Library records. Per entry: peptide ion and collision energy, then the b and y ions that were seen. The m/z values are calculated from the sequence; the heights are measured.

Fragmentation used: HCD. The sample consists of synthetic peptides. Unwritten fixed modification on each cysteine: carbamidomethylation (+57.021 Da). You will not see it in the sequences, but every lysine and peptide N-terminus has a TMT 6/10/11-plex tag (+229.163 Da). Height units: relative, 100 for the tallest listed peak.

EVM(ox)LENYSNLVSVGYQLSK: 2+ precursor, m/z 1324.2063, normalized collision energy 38
(359.213, 100%) [b1]
(376.276, 73%) [y1]
(458.281, 72%) [b2]
(463.308, 79%) [y2]
(576.392, 49%) [y3]
(605.317, 26%) [b3]
(704.450, 35%) [y4]
(718.401, 14%) [b4]
(847.443, 19%) [b5]
(867.514, 20%) [y5]
(924.535, 92%) [y6]
(961.486, 15%) [b6]
(1023.604, 26%) [y7]
(1110.636, 59%) [y8]
(1209.704, 18%) [y9]
(1325.625, 9%) [b9]
(1436.831, 5%) [y11]
(1438.708, 5%) [b10]
(1523.863, 6%) [y12]

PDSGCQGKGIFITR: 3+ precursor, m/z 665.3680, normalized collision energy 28
(175.119, 50%) [y1]
(442.250, 100%) [b2]
(644.840, 25%) [b8++]
(729.892, 25%) [b10++]
(776.927, 100%) [y12++]
(803.427, 25%) [b11++]
(910.492, 25%) [b13++]

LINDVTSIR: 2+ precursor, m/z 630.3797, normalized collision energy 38
(175.119, 77%) [y1]
(288.203, 9%) [y2]
(343.254, 62%) [b1]
(375.235, 6%) [y3]
(456.338, 26%) [b2]
(459.256, 7%) [y8++]
(476.283, 9%) [y4]
(570.381, 13%) [b3]
(575.351, 90%) [y5]
(685.408, 100%) [b4]
(690.378, 7%) [y6]
(784.477, 19%) [b5]
(804.421, 17%) [y7]
(885.524, 12%) [b6]
(917.505, 27%) [y8]
(972.556, 12%) [b7]

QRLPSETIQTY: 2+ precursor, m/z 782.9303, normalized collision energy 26
(182.081, 8%) [y1]
(283.129, 13%) [y2]
(358.229, 2%) [b1]
(411.187, 6%) [y3]
(470.774, 8%) [b6++]
(514.330, 4%) [b2]
(521.298, 13%) [b7++]
(577.840, 20%) [b8++]
(627.414, 7%) [b3]
(641.869, 100%) [b9++]
(692.393, 65%) [b10++]
(938.447, 4%) [y8]
(940.541, 5%) [b6]
(1041.589, 7%) [b7]
(1051.531, 1%) [y9]
(1154.673, 20%) [b8]
(1207.632, 2%) [y10]
(1282.732, 14%) [b9]

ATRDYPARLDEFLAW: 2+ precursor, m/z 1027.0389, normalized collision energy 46
(205.097, 70%) [y1]
(276.134, 26%) [y2]
(301.207, 100%) [b1]
(502.772, 14%) [b7++]
(536.287, 56%) [y4]
(558.356, 33%) [b3]
(580.822, 16%) [b8++]
(637.364, 19%) [b9++]
(665.329, 19%) [y5]
(673.383, 70%) [b4]
(694.878, 47%) [b10++]
(759.399, 9%) [b11++]
(836.446, 9%) [b5]
(1004.536, 19%) [b7]
(1217.631, 14%) [y10]

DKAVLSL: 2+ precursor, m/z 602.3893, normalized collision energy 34
(132.102, 2%) [y1]
(219.134, 9%) [y2]
(332.218, 1%) [y3]
(345.197, 14%) [b1]
(436.784, 100%) [b4++]
(493.326, 85%) [b5++]
(536.842, 44%) [b6++]
(702.455, 2%) [b2]
(773.492, 3%) [b3]
(859.581, 6%) [y6]
(872.561, 4%) [b4]
(985.645, 2%) [b5]

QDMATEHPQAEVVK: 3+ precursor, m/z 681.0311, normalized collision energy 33
(358.229, 6%) [b1]
(376.276, 45%) [y1]
(473.256, 21%) [b2]
(475.344, 54%) [y2]
(500.305, 69%) [y7++]
(521.745, 47%) [b7++]
(568.835, 9%) [y8++]
(570.271, 3%) [b8++]
(574.413, 37%) [y3]
(604.296, 9%) [b3]
(634.301, 38%) [b9++]
(669.819, 15%) [b10++]
(675.333, 32%) [b4]
(703.455, 35%) [y4]
(719.399, 2%) [y11++]
(734.340, 30%) [b11++]
(774.492, 75%) [y5]
(776.381, 20%) [b5]
(783.875, 14%) [b12++]
(784.919, 8%) [y12++]
(833.409, 3%) [b13++]
(842.432, 3%) [y13++]
(902.551, 15%) [y6]
(905.424, 100%) [b6]
(999.604, 57%) [y7]
(1042.483, 66%) [b7]